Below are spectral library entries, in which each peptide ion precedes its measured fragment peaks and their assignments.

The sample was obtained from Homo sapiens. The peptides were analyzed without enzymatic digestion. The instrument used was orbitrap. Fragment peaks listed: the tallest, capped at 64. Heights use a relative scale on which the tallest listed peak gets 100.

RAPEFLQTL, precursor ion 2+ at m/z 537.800
<pre>
83.715[6]
83.722[7]
83.733[21]
83.746[6]
84.045[6] immonium E-H2O
84.081[10]
86.097[100] immonium L/I
101.071[16] immonium Q
112.182[5]
120.081[21] immonium F
129.102[15]
130.792[6]
130.801[7]
130.813[8]
130.821[6]
130.827[14]
130.837[15]
132.102[38] y_1+
136.076[11]
165.055[4]
173.104[4]
173.129[8]
182.081[8]
187.144[4]
201.124[5]
210.608[7]
212.103[6] QT-H2O internal
215.139[12] y_2-H2O+
219.134[25]
228.146[4] b_2+
230.114[4] QT internal
233.150[41] y_2+
233.164[4]
242.149[4] LQ internal
298.176[5]
303.635[4]
325.187[4]
326.171[11]
343.197[8] y_3-H2O+
357.700[7] b_6++
358.677[13]
454.239[15] b_4+
457.213[4]
472.252[4] b_8++
520.283[13]
523.288[6]
573.314[5] a_5+
597.274[10]
601.309[80] b_5+
607.765[4]
629.656[4]
630.302[4]
686.397[34] a_6+
714.392[72] b_6+
716.343[7]
744.341[43]
814.455[19] a_7+
829.430[17]
832.468[7]
842.453[86] b_7+
857.427[28]
926.456[9]
943.483[5]
1056.584[22]
</pre>
Reliability: 99%

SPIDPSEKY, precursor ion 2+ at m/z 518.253
<pre>
120.081[62]
129.103[100]
136.076[40] immonium Y
157.098[33] a_2+
159.077[10]
166.054[12]
166.087[67]
173.129[5]
182.082[21] y_1+
183.150[13]
185.093[28] b_2+
199.109[5]
201.124[5]
204.049[19]
207.113[13]
211.145[5]
213.088[5]
226.119[6]
226.156[7]
235.109[6]
240.135[14]
253.119[35]
256.130[5]
269.114[6]
280.136[5]
280.167[5] b_3-H2O+
296.125[7]
310.176[11] y_2+
312.135[27]
314.135[7]
321.140[6]
326.172[12]
329.102[16]
360.178[5]
361.188[5]
372.168[10]
411.152[6]
413.202[9] b_4+
442.232[9]
470.189[5]
476.227[29]
494.237[17]
500.268[12]
549.278[12]
577.273[9]
583.272[5]
597.280[6] b_6+
620.316[23]
623.305[37] y_5+
641.274[46]
648.312[24]
668.352[6]
684.315[47]
691.354[61]
712.310[53]
719.347[21]
738.334[8] y_6+
755.353[27]
778.386[26]
783.347[17]
806.380[10]
842.390[8]
851.419[6] y_7+
870.381[7]
</pre>
Reliability: 99%

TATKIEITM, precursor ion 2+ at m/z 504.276
<pre>
120.081[35]
129.103[33]
132.102[13]
133.032[26]
136.076[8]
141.103[13]
145.098[71] a_2+
150.059[76] y_1+
169.098[7]
169.134[14]
173.093[31] b_2+
187.108[8]
190.054[10]
197.129[10]
212.140[7]
215.139[9]
221.129[100]
230.151[23]
243.135[13]
245.187[10]
249.124[12]
251.107[43] y_2+
263.103[7]
313.189[7]
331.170[13]
331.672[38]
332.173[47]
351.207[7]
356.220[6] IEI internal
359.206[8]
364.151[21]
384.225[10] b_4-H2O+
430.241[8]
456.266[10]
466.213[6]
472.285[33]
484.314[6] KIEI internal
493.206[9]
494.208[18]
497.309[24] b_5-H2O+
515.320[16] b_5+
529.312[6]
536.248[7]
543.325[23]
544.330[38]
557.368[7]
565.240[14]
585.360[12]
616.370[6] a_6+
626.353[16] b_6-H2O+
642.396[15]
643.397[28]
644.358[35] b_6+
645.339[20]
690.331[21]
727.402[7]
734.375[22]
757.425[23]
758.425[69]
761.368[8]
849.294[6]
905.495[7]
909.518[15]
1059.623[11]
</pre>
Reliability: 99%